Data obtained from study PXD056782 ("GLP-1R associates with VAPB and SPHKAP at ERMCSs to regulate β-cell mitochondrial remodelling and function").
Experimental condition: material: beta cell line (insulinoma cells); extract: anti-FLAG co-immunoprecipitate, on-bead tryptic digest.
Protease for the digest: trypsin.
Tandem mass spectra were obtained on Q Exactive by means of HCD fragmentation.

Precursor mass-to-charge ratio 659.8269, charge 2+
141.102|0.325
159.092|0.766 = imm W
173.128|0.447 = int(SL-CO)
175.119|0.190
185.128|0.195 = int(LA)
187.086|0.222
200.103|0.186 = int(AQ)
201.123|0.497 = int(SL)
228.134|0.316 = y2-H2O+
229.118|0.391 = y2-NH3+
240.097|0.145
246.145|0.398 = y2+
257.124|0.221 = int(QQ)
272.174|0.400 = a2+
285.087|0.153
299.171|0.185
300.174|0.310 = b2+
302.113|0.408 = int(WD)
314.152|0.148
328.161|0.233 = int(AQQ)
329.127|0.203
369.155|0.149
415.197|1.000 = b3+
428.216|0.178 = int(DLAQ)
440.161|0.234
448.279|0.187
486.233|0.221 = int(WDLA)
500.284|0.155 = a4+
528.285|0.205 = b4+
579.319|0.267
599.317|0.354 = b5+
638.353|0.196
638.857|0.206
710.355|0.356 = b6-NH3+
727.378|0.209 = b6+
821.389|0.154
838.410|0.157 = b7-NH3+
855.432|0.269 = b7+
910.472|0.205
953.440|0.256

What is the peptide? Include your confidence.
IWDLAQQMSLN
ID confidence: 99%

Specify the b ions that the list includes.
b2, b3, b4, b5, b6 and b7.

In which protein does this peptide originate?
Methylosome protein WDR77 (Wdr77, Q4QR85), residues 151 to 161.